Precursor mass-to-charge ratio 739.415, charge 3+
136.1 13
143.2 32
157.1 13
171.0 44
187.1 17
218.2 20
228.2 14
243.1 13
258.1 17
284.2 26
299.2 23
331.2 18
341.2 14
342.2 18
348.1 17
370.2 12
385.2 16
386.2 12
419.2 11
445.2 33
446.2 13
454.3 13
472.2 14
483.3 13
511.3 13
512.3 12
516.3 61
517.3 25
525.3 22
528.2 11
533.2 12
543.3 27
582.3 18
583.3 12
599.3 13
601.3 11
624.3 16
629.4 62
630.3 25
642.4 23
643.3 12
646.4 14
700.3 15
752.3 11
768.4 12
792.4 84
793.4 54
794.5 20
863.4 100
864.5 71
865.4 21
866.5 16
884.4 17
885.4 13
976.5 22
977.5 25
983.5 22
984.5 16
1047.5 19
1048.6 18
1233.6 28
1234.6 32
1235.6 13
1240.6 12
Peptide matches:
#1 AVLTSAVQNVGEAIAYIANLAK 99%
Elemental formula: C99H166N26O31
Monoisotopic mass: 2215.2212 Da
Share of listed intensity explained: 66%
Cleavages seen: 17 of 21
Source protein: Basic membrane lipoprotein (Tery_3674, Q10YD9)
Location: 270-291
Organism: Trichodesmium erythraeum
Neutral mass: 2215.223 Da
Identified fragments:
* 218.2 = y2
* 331.2 = y3
* 445.2 = y4
* 516.3 = y5
* 629.4 = y6
* 792.4 = y7
* 863.4 = y8
* 976.5 = y9
* 1047.5 = y10
* 1233.6 = y12
* 171.0 = b2
* 284.2 = b3
* 385.2 = b4
* 472.2 = b5
* 543.3 = b6
* 642.4 = b7
* 884.4 = b9
* 983.5 = b10
* 1240.6 = b13
* 454.3 = b5-18
* 525.3 = b6-18
* 624.3 = b7-18
* 752.3 = b8-18
* 143.2 = a2
* 136.1 = imm(Y)
* 446.2 = y4 isotope
* 517.3 = y5 isotope
* 630.3 = y6 isotope
* 643.3 = b7 isotope
* 793.4 = y7 isotope
* 864.5 = y8 isotope
* 984.5 = b10 isotope

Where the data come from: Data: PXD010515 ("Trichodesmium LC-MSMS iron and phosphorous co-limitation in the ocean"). The sample is from Trichodesmium erythraeum IMS101. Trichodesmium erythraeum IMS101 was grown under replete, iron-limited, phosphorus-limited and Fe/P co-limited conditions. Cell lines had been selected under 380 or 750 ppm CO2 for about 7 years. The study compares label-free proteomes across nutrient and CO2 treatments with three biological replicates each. Recorded for this sample: strain: IMS101. Protease for the digest: trypsin. These spectra were measured on Orbitrap Fusion. Fragment m/z values are accurate only to about 0.5.